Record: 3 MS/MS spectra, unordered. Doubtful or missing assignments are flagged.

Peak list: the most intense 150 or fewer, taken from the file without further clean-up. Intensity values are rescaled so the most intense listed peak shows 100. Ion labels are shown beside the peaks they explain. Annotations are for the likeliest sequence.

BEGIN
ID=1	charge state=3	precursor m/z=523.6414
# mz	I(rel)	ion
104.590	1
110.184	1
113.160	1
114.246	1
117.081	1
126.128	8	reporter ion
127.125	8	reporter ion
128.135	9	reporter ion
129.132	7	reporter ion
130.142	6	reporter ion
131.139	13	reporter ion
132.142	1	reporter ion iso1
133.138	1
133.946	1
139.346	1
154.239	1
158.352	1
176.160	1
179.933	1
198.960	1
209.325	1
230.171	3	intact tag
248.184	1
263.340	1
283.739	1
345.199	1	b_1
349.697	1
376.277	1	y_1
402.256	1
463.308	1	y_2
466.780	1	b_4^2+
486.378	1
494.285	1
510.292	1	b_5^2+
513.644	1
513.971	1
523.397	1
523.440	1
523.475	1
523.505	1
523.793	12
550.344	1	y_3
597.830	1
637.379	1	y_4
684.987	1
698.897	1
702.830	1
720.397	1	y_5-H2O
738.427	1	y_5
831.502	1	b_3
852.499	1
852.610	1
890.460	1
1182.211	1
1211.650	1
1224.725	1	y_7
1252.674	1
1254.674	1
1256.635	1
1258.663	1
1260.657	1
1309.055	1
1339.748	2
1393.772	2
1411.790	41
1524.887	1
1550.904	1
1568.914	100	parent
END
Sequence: [+229.1629]-N[+0.9840]K[+229.1629]ETSSSK[+229.1629] - 0.45

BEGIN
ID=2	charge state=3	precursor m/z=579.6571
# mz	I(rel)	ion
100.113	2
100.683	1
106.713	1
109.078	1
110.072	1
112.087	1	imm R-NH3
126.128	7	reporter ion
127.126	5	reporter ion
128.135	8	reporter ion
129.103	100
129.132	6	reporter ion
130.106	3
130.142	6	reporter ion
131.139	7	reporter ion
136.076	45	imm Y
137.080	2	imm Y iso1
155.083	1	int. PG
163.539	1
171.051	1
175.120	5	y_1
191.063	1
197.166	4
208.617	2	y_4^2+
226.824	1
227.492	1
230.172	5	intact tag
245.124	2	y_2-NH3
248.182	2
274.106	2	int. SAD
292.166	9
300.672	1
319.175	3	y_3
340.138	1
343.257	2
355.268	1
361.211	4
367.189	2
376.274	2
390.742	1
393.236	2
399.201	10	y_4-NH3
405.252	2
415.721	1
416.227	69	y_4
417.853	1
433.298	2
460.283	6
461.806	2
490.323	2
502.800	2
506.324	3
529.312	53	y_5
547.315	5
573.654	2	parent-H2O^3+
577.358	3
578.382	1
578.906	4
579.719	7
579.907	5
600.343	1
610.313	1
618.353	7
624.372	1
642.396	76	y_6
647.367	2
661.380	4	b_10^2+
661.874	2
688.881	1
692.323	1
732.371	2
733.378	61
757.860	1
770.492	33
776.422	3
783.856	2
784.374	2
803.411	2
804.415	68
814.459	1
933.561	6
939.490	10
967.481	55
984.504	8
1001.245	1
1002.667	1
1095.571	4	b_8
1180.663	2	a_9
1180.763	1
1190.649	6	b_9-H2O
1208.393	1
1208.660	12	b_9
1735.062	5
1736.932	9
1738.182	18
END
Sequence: MVSADAYK[+229.1629]IIPGSR - 0.75

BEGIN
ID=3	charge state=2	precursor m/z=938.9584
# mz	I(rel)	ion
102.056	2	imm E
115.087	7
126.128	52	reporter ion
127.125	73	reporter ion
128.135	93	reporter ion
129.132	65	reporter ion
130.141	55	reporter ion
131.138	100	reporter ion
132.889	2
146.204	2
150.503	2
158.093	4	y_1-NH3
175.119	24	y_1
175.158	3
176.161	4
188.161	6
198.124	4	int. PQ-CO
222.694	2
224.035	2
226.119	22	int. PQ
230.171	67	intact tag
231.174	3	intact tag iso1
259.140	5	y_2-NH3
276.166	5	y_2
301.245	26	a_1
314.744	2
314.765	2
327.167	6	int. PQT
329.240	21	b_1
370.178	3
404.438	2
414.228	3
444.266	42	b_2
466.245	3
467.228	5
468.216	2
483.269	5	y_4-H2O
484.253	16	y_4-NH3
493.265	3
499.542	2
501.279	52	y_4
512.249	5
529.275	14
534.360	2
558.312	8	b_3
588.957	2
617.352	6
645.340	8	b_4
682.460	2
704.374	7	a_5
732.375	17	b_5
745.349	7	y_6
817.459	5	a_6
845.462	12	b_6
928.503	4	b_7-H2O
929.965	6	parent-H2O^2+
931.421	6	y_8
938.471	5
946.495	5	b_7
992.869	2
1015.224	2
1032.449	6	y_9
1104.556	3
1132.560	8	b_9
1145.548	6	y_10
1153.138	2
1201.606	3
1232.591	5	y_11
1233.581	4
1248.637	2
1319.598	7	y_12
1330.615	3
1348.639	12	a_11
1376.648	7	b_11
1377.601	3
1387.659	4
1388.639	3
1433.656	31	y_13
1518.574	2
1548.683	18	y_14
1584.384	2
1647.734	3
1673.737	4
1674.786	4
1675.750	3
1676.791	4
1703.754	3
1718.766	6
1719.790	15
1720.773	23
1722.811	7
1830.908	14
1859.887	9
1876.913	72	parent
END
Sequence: [+229.1629]-VDNSSLTGES[+27.9949]EPQTR - 0.85

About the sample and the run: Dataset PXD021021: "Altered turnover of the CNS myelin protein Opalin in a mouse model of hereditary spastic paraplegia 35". Species: Mus musculus. Myelin purified from brain by sucrose gradient; acetone precipitation, DTT reduction, acrylamide alkylation, trypsin digestion, TMTsixplex labelling, OFFGEL fractionation (12 fractions), StageTip desalting; Easy-nLC C18 60 min gradient, Orbitrap Velos HCD top10. Peptides were produced with trypsin as the protease. Instrument: LTQ Orbitrap Velos. Peaks come from MaxQuant's processed lists, in which most multiply charged fragments are given as 1+.